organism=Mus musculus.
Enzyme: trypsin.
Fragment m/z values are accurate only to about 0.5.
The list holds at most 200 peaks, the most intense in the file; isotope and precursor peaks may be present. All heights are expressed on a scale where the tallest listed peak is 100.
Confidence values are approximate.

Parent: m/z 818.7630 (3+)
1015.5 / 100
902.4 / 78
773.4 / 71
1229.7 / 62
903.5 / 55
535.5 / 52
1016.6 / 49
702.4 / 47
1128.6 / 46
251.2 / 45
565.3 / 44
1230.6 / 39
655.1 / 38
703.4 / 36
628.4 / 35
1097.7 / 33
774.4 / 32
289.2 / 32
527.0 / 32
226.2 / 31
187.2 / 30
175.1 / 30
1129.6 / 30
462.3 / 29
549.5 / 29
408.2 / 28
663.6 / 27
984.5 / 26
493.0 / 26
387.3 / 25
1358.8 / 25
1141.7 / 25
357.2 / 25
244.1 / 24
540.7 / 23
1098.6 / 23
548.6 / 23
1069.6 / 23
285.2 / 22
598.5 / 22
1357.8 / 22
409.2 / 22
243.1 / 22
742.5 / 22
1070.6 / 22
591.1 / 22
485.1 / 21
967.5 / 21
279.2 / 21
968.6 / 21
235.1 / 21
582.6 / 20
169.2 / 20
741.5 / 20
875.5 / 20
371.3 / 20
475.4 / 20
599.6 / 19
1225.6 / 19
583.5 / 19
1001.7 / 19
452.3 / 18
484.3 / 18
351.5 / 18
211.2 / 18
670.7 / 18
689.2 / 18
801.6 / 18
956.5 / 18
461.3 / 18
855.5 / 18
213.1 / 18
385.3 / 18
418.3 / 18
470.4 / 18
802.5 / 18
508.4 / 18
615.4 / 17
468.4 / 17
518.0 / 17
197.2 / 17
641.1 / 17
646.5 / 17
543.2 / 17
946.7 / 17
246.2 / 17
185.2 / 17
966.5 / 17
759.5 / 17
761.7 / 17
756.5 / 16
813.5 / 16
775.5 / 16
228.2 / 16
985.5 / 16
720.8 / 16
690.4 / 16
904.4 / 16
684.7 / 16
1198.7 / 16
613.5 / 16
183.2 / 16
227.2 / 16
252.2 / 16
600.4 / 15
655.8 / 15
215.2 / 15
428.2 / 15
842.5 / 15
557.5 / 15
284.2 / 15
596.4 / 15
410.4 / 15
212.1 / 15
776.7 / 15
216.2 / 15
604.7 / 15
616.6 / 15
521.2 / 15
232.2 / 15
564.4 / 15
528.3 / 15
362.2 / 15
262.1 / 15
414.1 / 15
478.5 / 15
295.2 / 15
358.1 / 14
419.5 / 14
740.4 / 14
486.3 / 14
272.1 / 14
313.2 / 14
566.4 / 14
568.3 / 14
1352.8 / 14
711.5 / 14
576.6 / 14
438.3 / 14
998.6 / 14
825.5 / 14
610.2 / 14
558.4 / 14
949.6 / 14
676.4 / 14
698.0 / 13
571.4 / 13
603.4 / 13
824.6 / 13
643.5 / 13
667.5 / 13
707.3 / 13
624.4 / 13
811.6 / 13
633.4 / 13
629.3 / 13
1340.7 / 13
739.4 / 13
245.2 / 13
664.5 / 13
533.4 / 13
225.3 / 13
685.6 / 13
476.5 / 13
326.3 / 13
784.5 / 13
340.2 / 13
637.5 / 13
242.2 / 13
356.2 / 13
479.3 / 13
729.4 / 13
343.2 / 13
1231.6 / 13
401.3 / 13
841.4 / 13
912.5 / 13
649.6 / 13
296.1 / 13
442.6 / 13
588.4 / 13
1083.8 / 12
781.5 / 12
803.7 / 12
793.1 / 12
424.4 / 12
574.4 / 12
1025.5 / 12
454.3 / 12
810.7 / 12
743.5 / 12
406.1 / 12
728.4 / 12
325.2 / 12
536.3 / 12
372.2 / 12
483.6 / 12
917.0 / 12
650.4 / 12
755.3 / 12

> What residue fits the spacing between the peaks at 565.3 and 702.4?
The gap comes to 137.1. The residue that fits is histidine (H), residue mass 137.1.

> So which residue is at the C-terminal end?
Arginine, i.e. R.

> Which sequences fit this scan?
  RVEKDLNELQTLIEAHFENR (0.99)

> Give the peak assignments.
ion	m/z
y1	175.1
y2	289.2
b3	385.3
y3	418.3
y4	565.3
y4 M+1	566.4
b10 2+	613.5
y10 2+	615.4
b5	628.4
b5 M+1	629.3
b11-H2O 2+	655.1
y5	702.4
b6	741.5
y6	773.4
y6 M+1	774.4
b7	855.5
y7	902.4
y7 M+1	903.5
b8-H2O	966.5
b8-NH3	967.5
b8	984.5
b8 M+1	985.5
y8	1015.5
y8 M+1	1016.6
b18 2+	1083.8
b9	1097.7
b9 M+1	1098.6
y9	1128.6
y9 M+1	1129.6
b10	1225.6
y10	1229.7
y10 M+1	1230.6
y11	1357.8